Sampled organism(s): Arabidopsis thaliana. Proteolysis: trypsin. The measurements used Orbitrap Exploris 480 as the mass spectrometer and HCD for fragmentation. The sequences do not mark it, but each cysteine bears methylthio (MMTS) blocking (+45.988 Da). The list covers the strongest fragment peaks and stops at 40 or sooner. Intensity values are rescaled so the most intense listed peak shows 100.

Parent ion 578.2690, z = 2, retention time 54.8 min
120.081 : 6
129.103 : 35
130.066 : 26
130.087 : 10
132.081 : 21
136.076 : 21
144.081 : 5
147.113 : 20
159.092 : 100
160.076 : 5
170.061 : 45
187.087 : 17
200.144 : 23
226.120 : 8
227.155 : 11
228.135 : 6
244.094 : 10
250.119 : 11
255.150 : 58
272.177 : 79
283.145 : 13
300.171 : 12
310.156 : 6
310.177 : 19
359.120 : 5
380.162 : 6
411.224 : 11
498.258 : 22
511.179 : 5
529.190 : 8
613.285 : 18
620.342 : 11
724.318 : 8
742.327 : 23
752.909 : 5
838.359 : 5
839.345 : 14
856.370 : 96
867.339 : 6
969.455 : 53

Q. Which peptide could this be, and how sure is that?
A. WLNEDSTYK (prob. 99%)

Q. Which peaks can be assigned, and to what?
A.
147.113	y(1)
310.177	y(2)
411.224	y(3)
498.258	y(4)
613.285	y(5)
742.327	y(6)
856.370	y(7)
969.455	y(8)
300.171	b(2)
129.103	y(1)-18
130.087	y(1)-17
724.318	y(6)-18
838.359	y(7)-18
839.345	y(7)-17
272.177	a(2)
228.135	internal LN
244.094	internal NE
359.120	internal NED
136.076	imm(Y)
159.092	imm(W)

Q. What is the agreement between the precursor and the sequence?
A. Computed m/z 578.2695, giving -0.8 ppm error.

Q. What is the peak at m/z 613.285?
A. Assignment for m/z 613.285: y(5), i.e. the last 5 residues (DSTYK), charge 1+.